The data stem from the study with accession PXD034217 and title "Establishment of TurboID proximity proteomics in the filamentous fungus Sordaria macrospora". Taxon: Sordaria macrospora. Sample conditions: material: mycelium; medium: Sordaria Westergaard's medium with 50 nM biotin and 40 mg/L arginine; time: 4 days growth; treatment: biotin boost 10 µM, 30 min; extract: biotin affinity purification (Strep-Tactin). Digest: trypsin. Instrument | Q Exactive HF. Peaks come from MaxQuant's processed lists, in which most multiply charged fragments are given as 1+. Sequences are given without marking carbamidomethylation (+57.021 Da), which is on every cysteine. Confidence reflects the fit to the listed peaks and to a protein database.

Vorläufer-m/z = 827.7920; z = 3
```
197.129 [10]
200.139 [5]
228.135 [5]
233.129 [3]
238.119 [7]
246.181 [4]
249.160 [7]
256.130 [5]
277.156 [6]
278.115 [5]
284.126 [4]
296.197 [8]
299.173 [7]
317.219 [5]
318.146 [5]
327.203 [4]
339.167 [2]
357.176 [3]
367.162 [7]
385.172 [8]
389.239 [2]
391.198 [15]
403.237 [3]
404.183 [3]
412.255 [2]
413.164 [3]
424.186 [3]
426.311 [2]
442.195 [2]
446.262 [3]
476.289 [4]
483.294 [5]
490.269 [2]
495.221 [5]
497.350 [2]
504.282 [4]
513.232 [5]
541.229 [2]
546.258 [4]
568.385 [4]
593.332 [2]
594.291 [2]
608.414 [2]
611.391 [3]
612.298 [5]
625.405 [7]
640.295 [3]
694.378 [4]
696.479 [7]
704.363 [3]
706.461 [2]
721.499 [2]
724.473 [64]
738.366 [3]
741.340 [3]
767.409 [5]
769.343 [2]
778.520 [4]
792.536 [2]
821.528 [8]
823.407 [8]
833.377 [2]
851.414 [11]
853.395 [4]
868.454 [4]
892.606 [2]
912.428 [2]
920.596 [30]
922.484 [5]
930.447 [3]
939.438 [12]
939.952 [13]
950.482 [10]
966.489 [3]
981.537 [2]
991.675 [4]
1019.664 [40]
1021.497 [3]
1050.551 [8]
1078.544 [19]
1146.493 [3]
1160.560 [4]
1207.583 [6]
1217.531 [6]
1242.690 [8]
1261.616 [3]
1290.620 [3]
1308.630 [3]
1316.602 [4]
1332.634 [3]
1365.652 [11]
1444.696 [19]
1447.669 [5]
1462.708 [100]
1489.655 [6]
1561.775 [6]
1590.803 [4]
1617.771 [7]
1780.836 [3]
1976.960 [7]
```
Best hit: no peptide assigned
Measured neutral mass: 2480.354 Da